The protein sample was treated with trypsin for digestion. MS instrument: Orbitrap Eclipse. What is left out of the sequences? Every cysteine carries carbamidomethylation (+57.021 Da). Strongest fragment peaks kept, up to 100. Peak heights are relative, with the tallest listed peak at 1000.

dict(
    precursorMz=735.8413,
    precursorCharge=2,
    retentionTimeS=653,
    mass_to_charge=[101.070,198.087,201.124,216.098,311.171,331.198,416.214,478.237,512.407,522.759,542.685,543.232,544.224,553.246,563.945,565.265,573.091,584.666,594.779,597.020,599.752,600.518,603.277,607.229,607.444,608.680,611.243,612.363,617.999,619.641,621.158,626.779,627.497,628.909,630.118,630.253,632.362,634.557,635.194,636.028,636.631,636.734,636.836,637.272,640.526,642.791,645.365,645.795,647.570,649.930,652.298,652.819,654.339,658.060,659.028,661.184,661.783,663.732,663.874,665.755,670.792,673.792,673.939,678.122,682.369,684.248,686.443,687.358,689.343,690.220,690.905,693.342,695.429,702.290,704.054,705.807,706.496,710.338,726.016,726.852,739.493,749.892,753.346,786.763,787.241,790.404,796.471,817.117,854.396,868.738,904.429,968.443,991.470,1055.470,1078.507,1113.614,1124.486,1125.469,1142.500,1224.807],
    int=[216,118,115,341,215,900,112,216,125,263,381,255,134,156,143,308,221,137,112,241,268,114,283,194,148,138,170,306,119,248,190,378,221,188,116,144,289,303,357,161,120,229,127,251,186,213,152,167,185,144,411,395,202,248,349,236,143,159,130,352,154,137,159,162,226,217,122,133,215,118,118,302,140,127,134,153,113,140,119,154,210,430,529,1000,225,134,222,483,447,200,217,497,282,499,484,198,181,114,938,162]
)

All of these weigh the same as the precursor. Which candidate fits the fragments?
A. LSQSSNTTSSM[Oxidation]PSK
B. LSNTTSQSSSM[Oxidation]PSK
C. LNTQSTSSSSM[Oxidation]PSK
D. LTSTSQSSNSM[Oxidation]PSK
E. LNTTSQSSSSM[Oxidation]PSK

Result: A, LSQSSNTTSSM[Oxidation]PSK. Totals of matched b and y ions: 11 for A, 7 for B, 5 for C, 3 for D and 5 for E.

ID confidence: 0.99
Annotated peaks: y3+ = 331.198 | y4+ = 478.237 | y5+ = 565.265 | y6+ = 652.298 | y7+ = 753.346 | y8+ = 854.396 | y9+ = 968.443 | y10+ = 1055.470 | y11+ = 1142.500 | b2+ = 201.124 | b4+ = 416.214 | y7-CH4SO+ = 689.343 | y10-CH4SO+ = 991.470 | y11-CH4SO+ = 1078.507 | y11-H2O+ = 1124.486 | y11-NH3+ = 1125.469 | y12-H2O++ = 626.779 | y13-NH3++ = 670.792 | b3-H2O+ = 311.171 | immonium Q = 101.070